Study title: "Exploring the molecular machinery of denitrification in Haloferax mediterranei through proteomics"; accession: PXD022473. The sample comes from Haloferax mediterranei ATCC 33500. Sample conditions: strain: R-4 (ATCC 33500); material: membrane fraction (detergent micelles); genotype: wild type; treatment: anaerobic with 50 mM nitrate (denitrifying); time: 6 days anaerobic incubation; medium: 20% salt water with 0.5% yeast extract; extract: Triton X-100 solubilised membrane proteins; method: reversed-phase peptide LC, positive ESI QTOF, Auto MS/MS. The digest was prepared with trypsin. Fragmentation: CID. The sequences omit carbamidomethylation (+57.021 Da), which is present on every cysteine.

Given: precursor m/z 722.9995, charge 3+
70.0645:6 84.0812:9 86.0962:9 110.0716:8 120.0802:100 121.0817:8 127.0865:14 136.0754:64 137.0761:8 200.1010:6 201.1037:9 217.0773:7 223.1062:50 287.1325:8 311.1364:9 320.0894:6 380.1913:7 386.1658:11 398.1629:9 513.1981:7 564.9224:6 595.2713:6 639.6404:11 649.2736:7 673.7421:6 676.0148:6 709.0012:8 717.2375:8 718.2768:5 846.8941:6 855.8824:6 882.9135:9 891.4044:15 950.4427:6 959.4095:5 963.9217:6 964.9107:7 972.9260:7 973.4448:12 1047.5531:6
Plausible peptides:
* ESAQDGM(+15.99)SIELHPGAK(+43.01)AYFG [40%]
Neutral mass: 2165.977 Da
Interpreted peaks: 70.0645 immonium P, 86.0962 immonium L/I, 110.0716 immonium H, 120.0802 immonium F, 121.0817 immonium F 13C, 136.0754 immonium Y, 200.1010 internal-AQ, 217.0773 b2, 223.1062 y2, 287.1325 internal-SAQ, 311.1364 internal-YF, 320.0894 internal-DGM(+15.99), 380.1913 internal-ELH, 386.1658 y3, 398.1629 b4-H2O, 513.1981 b5-H2O, 649.2736 b12-NH3(2+), 717.2375 b7-H2O, 846.8941 b16-H2O(2+), 855.8824 b16(2+), 891.4044 b17(2+), 963.9217 b18-H2O(2+), 972.9260 b18(2+), 973.4448 y9-NH3